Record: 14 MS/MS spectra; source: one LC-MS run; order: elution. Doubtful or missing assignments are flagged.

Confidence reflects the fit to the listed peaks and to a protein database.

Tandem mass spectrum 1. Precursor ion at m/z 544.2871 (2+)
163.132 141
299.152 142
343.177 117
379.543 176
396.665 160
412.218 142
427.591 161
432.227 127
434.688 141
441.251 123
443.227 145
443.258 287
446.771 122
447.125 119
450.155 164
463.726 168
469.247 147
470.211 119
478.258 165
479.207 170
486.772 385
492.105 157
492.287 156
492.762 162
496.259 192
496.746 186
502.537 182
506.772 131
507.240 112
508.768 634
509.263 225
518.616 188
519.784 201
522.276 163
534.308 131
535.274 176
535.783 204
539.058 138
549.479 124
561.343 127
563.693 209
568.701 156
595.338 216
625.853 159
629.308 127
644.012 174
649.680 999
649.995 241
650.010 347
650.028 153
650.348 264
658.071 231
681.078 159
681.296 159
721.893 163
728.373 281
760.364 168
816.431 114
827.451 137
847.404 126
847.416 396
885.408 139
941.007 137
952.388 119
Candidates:
- DRAQTGVNRA, probability 0.85
- none of these, probability 0.15
Calculated monoisotopic mass: 1086.5530 Da
Bond coverage: 5 of 9
Fragment annotation: 816.431 -> y8; 486.772 -> y9^2; 343.177 -> b3; 629.308 -> b6; 728.373 -> b7; 478.258 -> y9-NH3^2; 535.274 -> prec-H2O^2; 535.783 -> prec-NH3^2

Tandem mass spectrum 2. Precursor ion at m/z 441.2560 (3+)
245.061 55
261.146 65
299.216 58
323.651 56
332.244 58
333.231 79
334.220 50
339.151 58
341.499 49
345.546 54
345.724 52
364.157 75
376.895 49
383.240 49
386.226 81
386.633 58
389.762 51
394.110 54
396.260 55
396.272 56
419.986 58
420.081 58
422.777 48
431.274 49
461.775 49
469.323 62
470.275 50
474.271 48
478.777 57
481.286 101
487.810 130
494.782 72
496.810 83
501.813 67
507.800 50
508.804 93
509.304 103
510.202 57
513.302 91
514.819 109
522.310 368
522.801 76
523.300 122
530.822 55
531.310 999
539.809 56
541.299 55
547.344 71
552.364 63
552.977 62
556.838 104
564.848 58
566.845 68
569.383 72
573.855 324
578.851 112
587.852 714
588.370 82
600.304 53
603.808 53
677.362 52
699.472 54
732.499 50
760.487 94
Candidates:
- RLAKKYEATLE, probability 0.80
- none of these, probability 0.20
Fragment annotation: 261.146 -> y2; 469.323 -> b4; 299.216 -> b5^2; 760.487 -> b6; 531.310 -> b9^2; 587.852 -> b10^2; 522.310 -> b9-H2O^2; 522.801 -> b9-NH3^2; 578.851 -> b10-H2O^2

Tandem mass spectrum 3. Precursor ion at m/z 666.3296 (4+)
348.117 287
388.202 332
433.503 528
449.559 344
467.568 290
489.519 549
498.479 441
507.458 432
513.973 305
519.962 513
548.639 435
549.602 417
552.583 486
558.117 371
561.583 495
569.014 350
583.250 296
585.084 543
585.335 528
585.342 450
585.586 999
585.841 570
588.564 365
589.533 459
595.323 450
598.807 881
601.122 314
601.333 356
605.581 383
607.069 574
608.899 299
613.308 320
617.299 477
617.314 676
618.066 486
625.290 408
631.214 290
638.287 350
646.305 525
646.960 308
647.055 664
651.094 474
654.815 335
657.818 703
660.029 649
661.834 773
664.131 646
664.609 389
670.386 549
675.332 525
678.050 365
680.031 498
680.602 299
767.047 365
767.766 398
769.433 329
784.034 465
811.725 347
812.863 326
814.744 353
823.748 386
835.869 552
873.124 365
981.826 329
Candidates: no confident match

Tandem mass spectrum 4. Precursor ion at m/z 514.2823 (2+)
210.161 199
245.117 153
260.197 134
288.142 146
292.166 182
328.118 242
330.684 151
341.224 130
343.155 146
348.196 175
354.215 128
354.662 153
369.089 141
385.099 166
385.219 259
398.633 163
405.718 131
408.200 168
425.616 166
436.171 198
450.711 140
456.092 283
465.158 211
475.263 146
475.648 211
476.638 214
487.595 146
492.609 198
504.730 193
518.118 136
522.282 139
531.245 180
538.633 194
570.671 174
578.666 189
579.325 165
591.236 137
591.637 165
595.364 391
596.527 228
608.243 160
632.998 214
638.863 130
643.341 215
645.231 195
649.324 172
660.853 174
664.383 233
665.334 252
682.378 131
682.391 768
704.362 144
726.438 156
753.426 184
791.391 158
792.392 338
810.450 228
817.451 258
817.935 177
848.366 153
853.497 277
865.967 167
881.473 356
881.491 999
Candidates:
- RVEPLSAGAQ, probability 0.95
Calculated monoisotopic mass: 1026.5458 Da
Bond coverage: 6 of 9
Fragment annotation: 643.341 -> y7; 385.219 -> b3; 595.364 -> b5; 682.391 -> b6; 753.426 -> b7; 810.450 -> b8; 881.491 -> b9; 664.383 -> b6-H2O; 853.497 -> a9

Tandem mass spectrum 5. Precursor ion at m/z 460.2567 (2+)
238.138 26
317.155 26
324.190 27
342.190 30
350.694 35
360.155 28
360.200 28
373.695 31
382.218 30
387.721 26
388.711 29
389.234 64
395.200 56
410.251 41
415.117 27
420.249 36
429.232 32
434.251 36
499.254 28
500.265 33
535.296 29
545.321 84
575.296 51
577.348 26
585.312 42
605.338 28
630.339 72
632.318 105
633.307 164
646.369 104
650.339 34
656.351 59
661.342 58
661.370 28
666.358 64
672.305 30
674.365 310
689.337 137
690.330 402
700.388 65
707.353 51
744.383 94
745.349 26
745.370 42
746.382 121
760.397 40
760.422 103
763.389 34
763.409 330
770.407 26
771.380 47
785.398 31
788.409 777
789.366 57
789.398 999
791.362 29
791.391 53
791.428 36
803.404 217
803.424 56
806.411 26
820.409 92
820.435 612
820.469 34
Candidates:
- VGPRYTNL, probability 0.99
Calculated monoisotopic mass: 918.4923 Da
Bond coverage: 6 of 7
Fragment annotation: 666.358 -> y5; 763.409 -> y6; 820.435 -> y7; 410.251 -> b4; 674.365 -> b6; 788.409 -> b7; 746.382 -> y6-NH3; 373.695 -> y6-NH3^2; 803.404 -> y7-NH3; 656.351 -> b6-H2O; 771.380 -> b7-NH3; 646.369 -> a6; 632.318 -> int(PRYTN)

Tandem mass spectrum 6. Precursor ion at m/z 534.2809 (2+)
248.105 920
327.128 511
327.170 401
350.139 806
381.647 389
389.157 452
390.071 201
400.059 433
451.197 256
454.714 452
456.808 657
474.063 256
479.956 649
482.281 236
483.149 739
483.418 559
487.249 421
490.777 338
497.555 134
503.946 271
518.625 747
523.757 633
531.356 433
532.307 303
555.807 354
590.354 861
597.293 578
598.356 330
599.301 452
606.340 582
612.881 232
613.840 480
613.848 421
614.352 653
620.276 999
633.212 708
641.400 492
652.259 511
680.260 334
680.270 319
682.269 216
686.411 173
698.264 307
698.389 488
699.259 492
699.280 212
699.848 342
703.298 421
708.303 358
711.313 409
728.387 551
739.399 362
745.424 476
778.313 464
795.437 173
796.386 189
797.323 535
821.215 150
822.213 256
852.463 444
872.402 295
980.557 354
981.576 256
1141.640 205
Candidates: no peptide assigned

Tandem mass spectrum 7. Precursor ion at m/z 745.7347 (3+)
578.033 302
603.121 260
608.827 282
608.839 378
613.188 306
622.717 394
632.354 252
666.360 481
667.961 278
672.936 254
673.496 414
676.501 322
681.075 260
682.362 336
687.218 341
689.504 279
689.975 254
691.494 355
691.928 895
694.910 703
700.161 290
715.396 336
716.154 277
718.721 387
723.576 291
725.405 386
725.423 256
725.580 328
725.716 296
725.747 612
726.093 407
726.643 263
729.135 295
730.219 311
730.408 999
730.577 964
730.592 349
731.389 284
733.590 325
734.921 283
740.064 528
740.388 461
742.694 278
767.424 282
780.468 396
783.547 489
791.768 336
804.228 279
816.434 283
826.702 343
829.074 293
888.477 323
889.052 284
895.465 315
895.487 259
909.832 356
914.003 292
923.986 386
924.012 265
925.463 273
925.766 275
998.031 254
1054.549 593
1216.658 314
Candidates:
- KNFGPTGIGFGGLTQQVEKKE, probability 0.50
- none of these, probability 0.50
Fragment annotation: 632.354 -> y5; 888.477 -> y7; 1216.658 -> y11; 608.827 -> y11^2; 682.362 -> y12^2; 767.424 -> y14^2; 740.064 -> prec-NH3^3

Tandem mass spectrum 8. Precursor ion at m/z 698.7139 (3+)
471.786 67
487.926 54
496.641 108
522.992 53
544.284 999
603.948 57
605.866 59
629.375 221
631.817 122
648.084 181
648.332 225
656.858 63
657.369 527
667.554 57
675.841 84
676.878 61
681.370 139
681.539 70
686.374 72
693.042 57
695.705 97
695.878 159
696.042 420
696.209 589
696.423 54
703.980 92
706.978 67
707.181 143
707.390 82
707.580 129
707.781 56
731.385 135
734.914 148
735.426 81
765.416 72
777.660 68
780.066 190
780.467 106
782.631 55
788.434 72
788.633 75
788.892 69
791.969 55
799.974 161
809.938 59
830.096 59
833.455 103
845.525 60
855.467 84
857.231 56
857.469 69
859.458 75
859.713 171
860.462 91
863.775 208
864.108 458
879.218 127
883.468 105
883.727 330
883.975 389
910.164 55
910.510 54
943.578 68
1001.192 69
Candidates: unidentified

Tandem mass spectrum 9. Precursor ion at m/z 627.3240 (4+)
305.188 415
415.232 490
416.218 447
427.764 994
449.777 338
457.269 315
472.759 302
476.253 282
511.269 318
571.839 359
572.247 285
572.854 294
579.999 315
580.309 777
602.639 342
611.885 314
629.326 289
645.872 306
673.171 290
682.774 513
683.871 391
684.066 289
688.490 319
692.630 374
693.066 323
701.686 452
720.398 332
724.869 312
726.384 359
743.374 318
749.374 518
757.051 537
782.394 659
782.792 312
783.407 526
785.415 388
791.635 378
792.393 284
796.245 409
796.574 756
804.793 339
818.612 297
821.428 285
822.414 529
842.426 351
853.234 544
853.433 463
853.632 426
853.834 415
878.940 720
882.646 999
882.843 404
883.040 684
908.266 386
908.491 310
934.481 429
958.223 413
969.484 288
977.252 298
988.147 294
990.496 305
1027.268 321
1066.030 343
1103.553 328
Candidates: no peptide assigned

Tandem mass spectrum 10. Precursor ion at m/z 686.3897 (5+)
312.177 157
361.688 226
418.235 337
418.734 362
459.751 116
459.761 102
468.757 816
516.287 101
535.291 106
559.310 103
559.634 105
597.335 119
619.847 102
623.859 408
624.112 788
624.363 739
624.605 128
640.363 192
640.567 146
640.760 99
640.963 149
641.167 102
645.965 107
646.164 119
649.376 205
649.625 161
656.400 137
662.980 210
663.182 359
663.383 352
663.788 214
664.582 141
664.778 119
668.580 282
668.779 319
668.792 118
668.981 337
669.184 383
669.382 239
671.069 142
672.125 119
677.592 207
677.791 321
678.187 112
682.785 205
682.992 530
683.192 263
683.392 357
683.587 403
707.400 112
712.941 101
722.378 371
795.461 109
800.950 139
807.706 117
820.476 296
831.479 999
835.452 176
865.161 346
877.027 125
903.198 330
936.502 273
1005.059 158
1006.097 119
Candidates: no confident match

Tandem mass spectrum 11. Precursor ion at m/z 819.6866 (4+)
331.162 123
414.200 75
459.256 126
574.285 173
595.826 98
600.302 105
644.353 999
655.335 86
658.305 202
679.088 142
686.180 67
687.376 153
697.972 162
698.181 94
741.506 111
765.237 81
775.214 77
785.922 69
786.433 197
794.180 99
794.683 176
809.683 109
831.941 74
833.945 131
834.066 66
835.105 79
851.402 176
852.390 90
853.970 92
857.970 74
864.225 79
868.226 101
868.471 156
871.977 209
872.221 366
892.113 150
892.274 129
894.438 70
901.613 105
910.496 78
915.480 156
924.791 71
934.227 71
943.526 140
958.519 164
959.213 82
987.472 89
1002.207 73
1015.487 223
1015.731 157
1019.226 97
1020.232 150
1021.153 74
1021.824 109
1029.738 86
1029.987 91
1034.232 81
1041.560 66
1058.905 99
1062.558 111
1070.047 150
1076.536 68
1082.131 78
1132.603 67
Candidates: unknown

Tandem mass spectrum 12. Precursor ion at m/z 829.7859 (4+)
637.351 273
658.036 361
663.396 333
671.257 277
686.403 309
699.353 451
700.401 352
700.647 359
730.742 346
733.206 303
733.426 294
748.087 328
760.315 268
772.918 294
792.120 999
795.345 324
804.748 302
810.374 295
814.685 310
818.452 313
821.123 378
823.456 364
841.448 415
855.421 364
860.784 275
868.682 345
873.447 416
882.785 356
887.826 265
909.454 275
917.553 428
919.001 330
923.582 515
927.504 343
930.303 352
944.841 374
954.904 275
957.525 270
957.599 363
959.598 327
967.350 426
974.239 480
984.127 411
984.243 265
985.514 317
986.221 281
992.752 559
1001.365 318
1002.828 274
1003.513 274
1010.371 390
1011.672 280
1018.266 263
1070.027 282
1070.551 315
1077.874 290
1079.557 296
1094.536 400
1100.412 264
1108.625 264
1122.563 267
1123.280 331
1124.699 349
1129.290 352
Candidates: unknown

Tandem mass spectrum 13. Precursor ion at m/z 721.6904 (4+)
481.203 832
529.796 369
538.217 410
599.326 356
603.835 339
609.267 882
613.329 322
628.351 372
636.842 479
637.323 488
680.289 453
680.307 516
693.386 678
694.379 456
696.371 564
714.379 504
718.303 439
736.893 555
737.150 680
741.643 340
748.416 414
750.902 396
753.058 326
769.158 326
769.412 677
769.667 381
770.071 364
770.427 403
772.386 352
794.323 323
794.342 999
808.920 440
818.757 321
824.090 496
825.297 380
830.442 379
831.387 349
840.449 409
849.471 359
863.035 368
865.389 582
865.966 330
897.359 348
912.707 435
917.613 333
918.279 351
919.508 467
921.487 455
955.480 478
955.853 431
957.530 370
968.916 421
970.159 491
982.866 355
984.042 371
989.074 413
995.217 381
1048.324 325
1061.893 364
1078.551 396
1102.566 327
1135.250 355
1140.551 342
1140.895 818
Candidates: no confident match

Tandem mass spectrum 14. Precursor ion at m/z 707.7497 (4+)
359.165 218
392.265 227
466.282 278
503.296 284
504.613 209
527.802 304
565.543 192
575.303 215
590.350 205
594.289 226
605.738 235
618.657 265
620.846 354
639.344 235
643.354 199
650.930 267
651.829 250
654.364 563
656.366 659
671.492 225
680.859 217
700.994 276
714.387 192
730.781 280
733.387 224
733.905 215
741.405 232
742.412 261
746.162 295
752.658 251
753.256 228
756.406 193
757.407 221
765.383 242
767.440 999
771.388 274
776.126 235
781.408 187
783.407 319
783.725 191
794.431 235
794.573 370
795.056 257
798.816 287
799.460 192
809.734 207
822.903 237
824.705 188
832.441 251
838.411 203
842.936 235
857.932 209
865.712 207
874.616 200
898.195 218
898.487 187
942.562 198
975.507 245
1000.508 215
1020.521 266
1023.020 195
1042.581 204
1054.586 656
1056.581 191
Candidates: not identified

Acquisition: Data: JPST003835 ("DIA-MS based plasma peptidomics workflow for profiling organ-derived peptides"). Organism(s): Mus musculus. Sample details: material: liver; extract: endogenous peptide extract. Enzyme: none (no digestion step). These spectra were measured on timsTOF HT.